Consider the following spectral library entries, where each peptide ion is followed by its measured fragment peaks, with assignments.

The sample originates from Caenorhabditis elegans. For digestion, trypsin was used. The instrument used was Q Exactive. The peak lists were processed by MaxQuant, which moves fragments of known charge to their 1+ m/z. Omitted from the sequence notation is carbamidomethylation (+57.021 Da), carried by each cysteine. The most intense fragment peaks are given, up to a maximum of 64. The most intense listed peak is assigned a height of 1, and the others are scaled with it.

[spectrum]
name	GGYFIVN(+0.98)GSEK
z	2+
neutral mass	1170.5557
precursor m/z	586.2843
Mass;relative abundance;ion
145.060;0.07;
147.112;0.06;y1
152.056;0.88;
153.041;0.04;
157.133;0.14;
159.091;0.08;
175.119;0.07;
185.128;0.06;
186.087;0.03;
200.138;0.02;
203.084;0.03;
207.113;0.88;
209.103;0.03;
216.720;0.02;
228.135;0.04;
232.140;0.21;
233.091;0.05;
233.164;0.14;
235.108;0.33;
258.144;0.06;y2-18
261.087;0.02;
276.154;0.03;y2
278.113;0.91;b3
283.143;0.08;
299.137;0.06;
311.138;0.07;
312.050;0.04;
323.591;0.02;
327.132;0.03;
352.124;0.06;
363.189;0.03;y3
371.120;0.03;
397.186;0.23;a4
398.171;0.03;
420.208;0.24;y4
425.182;0.06;b4
459.266;0.17;
492.181;0.03;
510.269;0.04;a5
517.212;0.06;
535.235;0.83;y5
538.261;0.03;b5
542.225;0.03;
546.298;0.78;
616.291;0.06;y6-18
634.303;1.00;y6
659.385;0.44;
722.206;0.03;
747.384;0.52;y7
756.394;0.04;
773.425;0.73;
855.452;0.03;
894.457;0.43;y8
919.455;0.10;
936.486;0.90;
986.475;0.06;
1018.745;0.03;
Probability: 0.99

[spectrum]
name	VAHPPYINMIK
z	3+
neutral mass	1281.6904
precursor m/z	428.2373
Mass;relative abundance;ion
141.102;0.02;
143.118;0.03;a2
145.060;0.02;
147.113;0.18;y1
149.044;0.09;
157.133;0.13;
166.061;0.02;
167.056;0.13;
175.119;0.11;
181.108;0.05;
185.128;0.11;
192.076;0.09;
201.123;0.04;
208.953;0.79;
209.103;0.22;
210.087;0.04;
218.095;0.03;
225.043;0.02;
228.134;0.02;
237.644;0.11;
246.090;0.04;
249.099;0.02;
260.197;0.05;y2
267.108;0.05;
302.081;0.03;
303.202;0.05;
308.171;0.09;b3
320.135;0.04;
322.186;0.11;
324.988;0.02;
338.145;0.14;
341.017;0.11;
358.175;0.05;
359.028;1.00;
359.175;0.09;
375.219;0.05;
396.187;0.05;
405.225;0.03;b4
416.287;0.02;
418.728;0.02;
421.255;0.03;
433.219;0.03;
439.742;0.02;y7^2+
451.229;0.13;
457.278;0.03;
458.261;0.03;
502.276;0.04;b5
505.279;0.08;y4
506.217;0.03;
514.237;0.09;
518.335;0.02;
522.261;0.05;
536.279;0.15;
564.314;0.03;
565.320;0.05;
618.364;0.07;y5
619.333;0.02;
628.371;0.03;
637.344;0.02;a6
665.340;0.11;b6
676.341;0.02;
740.336;0.03;
878.478;0.05;y7
975.530;0.35;y8
Probability: 0.99